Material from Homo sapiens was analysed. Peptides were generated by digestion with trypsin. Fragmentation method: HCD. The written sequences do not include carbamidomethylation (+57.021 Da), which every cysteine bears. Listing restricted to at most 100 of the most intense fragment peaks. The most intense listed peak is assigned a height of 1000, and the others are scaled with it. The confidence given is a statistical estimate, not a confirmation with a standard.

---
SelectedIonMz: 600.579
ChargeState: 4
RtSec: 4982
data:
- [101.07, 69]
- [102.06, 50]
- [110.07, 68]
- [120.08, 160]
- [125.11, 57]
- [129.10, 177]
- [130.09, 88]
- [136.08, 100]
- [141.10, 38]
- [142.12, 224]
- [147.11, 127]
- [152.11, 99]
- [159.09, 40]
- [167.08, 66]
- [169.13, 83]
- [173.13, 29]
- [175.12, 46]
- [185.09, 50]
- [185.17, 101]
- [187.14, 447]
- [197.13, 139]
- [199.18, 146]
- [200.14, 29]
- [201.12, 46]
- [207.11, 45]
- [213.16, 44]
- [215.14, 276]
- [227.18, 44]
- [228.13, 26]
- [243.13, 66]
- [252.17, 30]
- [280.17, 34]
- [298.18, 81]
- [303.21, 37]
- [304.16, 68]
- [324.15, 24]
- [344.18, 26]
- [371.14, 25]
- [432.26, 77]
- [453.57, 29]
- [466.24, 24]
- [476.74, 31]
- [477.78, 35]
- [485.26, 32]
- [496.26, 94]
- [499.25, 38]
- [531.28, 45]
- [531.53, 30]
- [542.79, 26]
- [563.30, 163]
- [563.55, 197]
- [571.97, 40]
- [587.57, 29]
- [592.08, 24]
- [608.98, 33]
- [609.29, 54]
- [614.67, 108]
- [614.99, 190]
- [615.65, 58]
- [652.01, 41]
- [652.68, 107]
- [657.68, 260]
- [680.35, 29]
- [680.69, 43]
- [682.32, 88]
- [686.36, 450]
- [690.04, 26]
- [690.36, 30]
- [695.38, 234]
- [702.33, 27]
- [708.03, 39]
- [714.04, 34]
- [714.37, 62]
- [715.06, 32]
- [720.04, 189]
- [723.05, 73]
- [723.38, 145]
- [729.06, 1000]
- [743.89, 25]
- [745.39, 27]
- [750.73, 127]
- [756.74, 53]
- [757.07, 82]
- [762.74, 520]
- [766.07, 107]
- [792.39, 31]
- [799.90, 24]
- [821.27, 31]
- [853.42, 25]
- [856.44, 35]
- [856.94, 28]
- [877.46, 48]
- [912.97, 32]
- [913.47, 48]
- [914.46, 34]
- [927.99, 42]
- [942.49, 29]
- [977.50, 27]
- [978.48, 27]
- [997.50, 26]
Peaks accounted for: 729.06 is y17(3+), 762.74 is y18(3+), 187.14 is a2, 215.14 is b2, 657.68 is y15(3+), 695.38 is y16(3+), 129.10 is y1-18, 199.18 is int LL-28, 197.13 is b2-18, 147.11 is y1, 614.67 is y14(3+), 496.26 is y11(3+), 130.09 is y1-17, 298.18 is b3-18, 432.26 is y3, 101.07 is Imm-Q, 243.13 is int LE, 102.06 is Imm-E, 227.18 is int LL, 303.21 is y2, 856.44 is y13-17(2+), 912.97 is y14-17(2+), 977.50 is y15-17(2+), 344.18 is int TLE, 743.89 is y11(2+), 799.90 is y12-17(2+)
Top candidate: LTTLELLEVRRQQEEEERK
P(correct): 99%
Modifications: none; Share of listed intensity explained: 47%; Bonds covered: 9 of 18; Precursor neutral mass: 2398.287 Da